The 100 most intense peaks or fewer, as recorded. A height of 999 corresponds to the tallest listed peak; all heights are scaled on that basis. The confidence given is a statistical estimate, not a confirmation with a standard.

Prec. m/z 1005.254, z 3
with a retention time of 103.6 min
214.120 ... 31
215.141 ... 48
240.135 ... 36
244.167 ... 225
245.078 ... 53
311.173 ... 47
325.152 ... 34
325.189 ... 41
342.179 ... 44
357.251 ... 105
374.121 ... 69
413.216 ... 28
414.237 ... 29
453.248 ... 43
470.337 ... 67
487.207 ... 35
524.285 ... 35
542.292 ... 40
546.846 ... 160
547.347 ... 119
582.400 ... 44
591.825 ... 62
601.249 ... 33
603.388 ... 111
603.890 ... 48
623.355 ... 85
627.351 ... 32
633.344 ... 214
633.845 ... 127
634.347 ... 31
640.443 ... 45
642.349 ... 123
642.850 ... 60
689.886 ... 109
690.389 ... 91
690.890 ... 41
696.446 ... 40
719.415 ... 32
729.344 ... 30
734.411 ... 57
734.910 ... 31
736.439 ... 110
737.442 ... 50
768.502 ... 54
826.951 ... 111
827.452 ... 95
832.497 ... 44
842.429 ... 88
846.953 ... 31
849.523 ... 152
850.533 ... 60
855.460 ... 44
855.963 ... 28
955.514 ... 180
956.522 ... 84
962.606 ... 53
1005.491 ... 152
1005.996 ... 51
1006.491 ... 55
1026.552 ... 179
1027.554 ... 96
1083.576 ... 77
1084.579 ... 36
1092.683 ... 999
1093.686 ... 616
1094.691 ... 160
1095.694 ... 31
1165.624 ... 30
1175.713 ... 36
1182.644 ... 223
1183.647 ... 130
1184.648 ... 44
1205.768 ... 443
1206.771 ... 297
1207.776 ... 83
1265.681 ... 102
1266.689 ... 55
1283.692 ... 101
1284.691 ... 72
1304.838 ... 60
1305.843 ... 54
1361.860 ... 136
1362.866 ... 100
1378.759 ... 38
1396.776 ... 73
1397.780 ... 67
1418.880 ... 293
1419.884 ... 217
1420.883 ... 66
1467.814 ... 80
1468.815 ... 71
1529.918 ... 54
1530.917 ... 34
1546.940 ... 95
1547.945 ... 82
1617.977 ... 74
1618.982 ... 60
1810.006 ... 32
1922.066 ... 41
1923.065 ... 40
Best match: DEELNKLLGGITIAQGGVLPNIQAVLLPK
How sure: 0.99
Calculated mass: 3012.7223 Da; Intensity explained: 84%; Bond coverage: 21 of 28; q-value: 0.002; Measured neutral mass: 3012.740 Da; Specificity: one end was not made by the enzyme
Peak identities: 1092.683 -> y10; 1093.686 -> y10 isotope; 1205.768 -> y11; 1206.771 -> y11 isotope; 1418.880 -> y14; 244.167 -> y2; 1182.644 -> b11; 1419.884 -> y14 isotope; 633.344 -> b12-H2O^2+; 955.514 -> b8; 546.846 -> y10^2+; 1094.691 -> y10 2nd isotope; 1361.860 -> y13; 1183.647 -> b11 isotope; 633.845 -> b12-H2O^2+ isotope; 642.349 -> b12^2+; 547.347 -> y10^2+ isotope; 826.951 -> b16^2+; 603.388 -> y11^2+; 689.886 -> b13-H2O^2+; 357.251 -> y3; 1265.681 -> b12-H2O; 1283.692 -> b12; 1362.866 -> y13 isotope; 1546.940 -> y15; 827.452 -> b16^2+ isotope; 690.389 -> b13-H2O^2+ isotope; 842.429 -> b7; 623.355 -> PNIQAV internal; 956.522 -> b8 isotope; 1207.776 -> y11 2nd isotope; 1547.945 -> y15 isotope; 1467.814 -> b14; 1617.977 -> y16; 1396.776 -> b13; 1284.691 -> b12 isotope; 1468.815 -> b14 isotope; 374.121 -> b3; 1397.780 -> b13 isotope; 470.337 -> y4; 1420.883 -> y14 2nd isotope; 591.825 -> b11^2+; 642.850 -> b12^2+ isotope; 1304.838 -> y12; 1618.982 -> y16 isotope; 734.411 -> b14^2+; 1266.689 -> b12-H2O isotope; 768.502 -> y7; 1305.843 -> y12 isotope; 1529.918 -> y15-NH3; 245.078 -> b2; 603.890 -> y11^2+ isotope; 215.141 -> IT internal; 640.443 -> y6; 342.179 -> QGGV internal; 855.460 -> b17^2+; 1184.648 -> b11 2nd isotope; 453.248 -> PNIQ internal; 1922.066 -> b19; 690.890 -> b13-H2O^2+ 2nd isotope; 325.189 -> LPN internal; 1923.065 -> b19 isotope; 1378.759 -> b13-H2O; 524.285 -> PNIQA internal; 487.207 -> b4; 1530.917 -> y15-NH3 isotope; 601.249 -> b5; 214.120 -> GGV internal; 846.953 -> b17-NH3^2+; 634.347 -> b12-H2O^2+ 2nd isotope; 1095.694 -> y10 3rd isotope; 734.910 -> b14^2+ isotope; 729.344 -> b6; 1165.624 -> b11-NH3; 414.237 -> TIAQ internal; 855.963 -> b17^2+ isotope

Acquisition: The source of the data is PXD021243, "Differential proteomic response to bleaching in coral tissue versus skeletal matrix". The sample: organism: Montipora capitata; material: skeletal matrix; treatment: non-bleached. Digestion protease: trypsin. How were the spectra acquired? On Q Exactive, using HCD.